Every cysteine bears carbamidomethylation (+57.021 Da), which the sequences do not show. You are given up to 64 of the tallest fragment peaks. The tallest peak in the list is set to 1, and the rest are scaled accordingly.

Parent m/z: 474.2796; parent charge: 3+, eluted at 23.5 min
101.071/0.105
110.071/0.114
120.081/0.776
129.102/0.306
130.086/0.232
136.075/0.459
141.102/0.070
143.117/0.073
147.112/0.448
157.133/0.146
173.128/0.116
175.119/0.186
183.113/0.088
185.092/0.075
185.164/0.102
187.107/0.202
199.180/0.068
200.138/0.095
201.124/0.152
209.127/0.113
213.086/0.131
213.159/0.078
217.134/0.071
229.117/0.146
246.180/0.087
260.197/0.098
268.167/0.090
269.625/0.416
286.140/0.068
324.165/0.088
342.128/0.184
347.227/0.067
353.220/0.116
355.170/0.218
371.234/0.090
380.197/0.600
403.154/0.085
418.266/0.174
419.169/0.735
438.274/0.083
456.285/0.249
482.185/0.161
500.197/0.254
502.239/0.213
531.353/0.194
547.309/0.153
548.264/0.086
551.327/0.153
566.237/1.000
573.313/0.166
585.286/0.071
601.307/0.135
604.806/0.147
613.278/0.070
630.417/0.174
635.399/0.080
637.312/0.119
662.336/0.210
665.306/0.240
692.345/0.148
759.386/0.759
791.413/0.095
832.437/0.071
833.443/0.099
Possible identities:
1) LQHANGAVVLATVK: probable, 90%
Mods: none | Molecular formula: C63H109N19O18 | Calculated mass: 1419.8198 Da | Precursor mass error: -2.0 ppm | Residues whose order the peaks leave open: L1-A7
Assigned peaks: 147.112 y1, 246.180 y2, 347.227 y3, 418.266 y4, 531.353 y5, 630.417 y6, 692.345 b7, 791.413 b8, 129.102 y1-H2O, 130.086 y1-NH3, 201.124 y4-NH3^2+, 101.071 Q immonium, 110.071 H immonium
Probably co-isolated: RM(ox)DFVPDESAIK, charge 3, m/z 475.23; its peaks: 260.197 y2, 419.169 b3, 547.309 y5, 566.237 b4, 662.336 y6, 665.306 b5, 759.386 y7

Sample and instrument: Source organism: Arabidopsis thaliana. Sample details: material: anthers; time: flower stage 12-15; genotype: QQS overexpression (35S:QQS-GFP); extract: anti-GFP immunoprecipitation. Enzyme used for proteolysis: trypsin. The instrument was LTQ, and the fragmentation method was HCD.